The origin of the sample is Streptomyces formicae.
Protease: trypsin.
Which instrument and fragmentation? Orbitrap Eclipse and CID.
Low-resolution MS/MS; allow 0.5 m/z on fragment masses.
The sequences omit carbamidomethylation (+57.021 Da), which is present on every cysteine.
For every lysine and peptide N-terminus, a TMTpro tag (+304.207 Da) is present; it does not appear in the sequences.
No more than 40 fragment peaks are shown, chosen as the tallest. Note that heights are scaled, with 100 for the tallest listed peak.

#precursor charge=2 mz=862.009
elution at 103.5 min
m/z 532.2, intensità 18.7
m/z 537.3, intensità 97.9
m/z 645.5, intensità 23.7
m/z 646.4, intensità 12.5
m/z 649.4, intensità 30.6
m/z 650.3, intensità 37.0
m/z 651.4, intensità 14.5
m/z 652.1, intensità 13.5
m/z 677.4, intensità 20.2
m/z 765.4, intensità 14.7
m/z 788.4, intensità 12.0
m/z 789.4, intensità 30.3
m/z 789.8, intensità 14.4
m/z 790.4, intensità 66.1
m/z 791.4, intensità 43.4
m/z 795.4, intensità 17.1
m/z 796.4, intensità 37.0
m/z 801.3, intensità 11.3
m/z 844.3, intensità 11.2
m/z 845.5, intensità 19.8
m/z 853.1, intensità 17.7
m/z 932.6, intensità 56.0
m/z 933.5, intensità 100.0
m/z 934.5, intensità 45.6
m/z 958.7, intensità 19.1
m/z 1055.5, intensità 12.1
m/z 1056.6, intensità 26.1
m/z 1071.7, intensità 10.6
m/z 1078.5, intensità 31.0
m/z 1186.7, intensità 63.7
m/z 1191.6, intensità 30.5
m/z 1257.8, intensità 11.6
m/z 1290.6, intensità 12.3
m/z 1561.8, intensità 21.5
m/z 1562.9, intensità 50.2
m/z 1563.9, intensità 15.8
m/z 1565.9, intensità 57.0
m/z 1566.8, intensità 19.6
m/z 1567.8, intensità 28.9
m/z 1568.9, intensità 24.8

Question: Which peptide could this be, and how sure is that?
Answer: GAVLSLLLDAYQR 0.99

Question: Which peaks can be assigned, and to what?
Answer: {"537.3": "y4", "765.4": "y6", "1078.5": "y9", "1191.6": "y10", "1290.6": "y11", "532.2": "b3", "645.5": "b4", "845.5": "b6", "958.7": "b7", "1071.7": "b8", "1186.7": "b9", "1257.8": "b10", "853.1": "parent-H2O 2+", "646.4": "b4 13C"}